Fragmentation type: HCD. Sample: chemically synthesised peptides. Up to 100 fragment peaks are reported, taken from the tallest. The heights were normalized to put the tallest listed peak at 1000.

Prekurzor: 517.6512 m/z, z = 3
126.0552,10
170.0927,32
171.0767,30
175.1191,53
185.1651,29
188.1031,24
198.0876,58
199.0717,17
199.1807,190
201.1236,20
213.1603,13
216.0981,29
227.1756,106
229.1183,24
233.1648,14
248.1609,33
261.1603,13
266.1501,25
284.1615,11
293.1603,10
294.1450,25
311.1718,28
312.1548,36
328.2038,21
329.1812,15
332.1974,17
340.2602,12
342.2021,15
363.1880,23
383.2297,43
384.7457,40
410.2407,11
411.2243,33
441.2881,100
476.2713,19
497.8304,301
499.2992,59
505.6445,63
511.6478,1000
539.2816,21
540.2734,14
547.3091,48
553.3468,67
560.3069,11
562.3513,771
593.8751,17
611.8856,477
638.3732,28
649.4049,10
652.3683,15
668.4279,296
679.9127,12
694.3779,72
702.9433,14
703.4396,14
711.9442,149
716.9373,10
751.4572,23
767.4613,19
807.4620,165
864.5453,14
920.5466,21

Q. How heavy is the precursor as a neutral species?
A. 1549.932 Da, which is the difference m/z − 1.00728 multiplied by 3.

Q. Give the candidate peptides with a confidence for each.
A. QSLVELLIRPVQR - 0.99

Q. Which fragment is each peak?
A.
175.1191: y1
499.2992: y4
328.2038: y5++
384.7457: y6++
441.2881: y7++
497.8304: y8++
562.3513: y9++
611.8856: y10++
668.4279: y11++
711.9442: y12++
216.0981: b2
329.1812: b3
638.3732: y5-NH3
751.4572: y6-NH3
864.5453: y7-NH3
553.3468: y9-H2O++
702.9433: y12-H2O++
198.0876: b2-H2O
199.0717: b2-NH3
311.1718: b3-H2O
312.1548: b3-NH3
410.2407: b4-H2O
411.2243: b4-NH3
539.2816: b5-H2O
652.3683: b6-H2O
679.9127: b12-H2O++
188.1031: a2
511.6478: precursor-H2O+++
185.1651: internal LV-CO
199.1807: internal LL-CO
201.1236: internal SL
213.1603: internal LV
227.1756: internal LL
229.1183: internal VE
340.2602: internal LLI
342.2021: internal LVE
703.4396: y12-H2O++ isotope

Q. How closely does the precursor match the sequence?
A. Theoretical m/z = 517.6507, thus error = +0.9 ppm.

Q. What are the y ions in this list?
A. y1, y4, y5, y6, y7, y8, y9, y10, y11 and y12.